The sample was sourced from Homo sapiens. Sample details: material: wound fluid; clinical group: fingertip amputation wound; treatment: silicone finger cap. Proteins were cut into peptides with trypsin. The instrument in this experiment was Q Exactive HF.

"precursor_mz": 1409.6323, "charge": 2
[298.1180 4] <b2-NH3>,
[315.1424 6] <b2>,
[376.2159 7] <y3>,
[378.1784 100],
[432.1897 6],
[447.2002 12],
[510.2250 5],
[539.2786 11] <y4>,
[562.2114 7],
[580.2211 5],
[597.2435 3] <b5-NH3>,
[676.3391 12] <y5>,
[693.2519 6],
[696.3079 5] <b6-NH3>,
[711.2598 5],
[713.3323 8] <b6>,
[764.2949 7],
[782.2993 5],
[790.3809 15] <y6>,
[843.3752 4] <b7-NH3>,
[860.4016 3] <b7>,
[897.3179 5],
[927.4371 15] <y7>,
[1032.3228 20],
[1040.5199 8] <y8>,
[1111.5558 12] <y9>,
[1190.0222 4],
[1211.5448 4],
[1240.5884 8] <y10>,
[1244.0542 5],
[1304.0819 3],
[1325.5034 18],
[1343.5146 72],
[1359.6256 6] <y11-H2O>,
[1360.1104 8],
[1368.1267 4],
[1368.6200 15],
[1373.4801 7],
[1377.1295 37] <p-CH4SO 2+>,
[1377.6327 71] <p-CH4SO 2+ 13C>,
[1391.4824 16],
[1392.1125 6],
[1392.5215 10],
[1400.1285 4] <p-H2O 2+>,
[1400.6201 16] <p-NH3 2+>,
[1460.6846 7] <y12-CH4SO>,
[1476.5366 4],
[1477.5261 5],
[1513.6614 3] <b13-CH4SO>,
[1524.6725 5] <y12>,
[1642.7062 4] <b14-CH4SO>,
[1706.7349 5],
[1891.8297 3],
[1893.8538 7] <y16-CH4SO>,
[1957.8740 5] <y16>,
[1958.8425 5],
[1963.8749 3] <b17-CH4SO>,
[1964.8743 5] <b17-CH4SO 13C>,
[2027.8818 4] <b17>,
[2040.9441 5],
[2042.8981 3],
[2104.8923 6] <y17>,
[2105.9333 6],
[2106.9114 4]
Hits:
* WQQGNVFSC[+57.0215]SVM[+15.9949]HEALHNHYTQK at M+1 (confidence 0.90)
Theoretical neutral mass: 2816.2548 Da; Bond coverage: 12 of 22; Measured neutral mass: 2817.250 Da (M+1 peak); Residues whose order the peaks leave open: W1-Q2, Q3-V6, S8-V11, M12-H13, T21-K23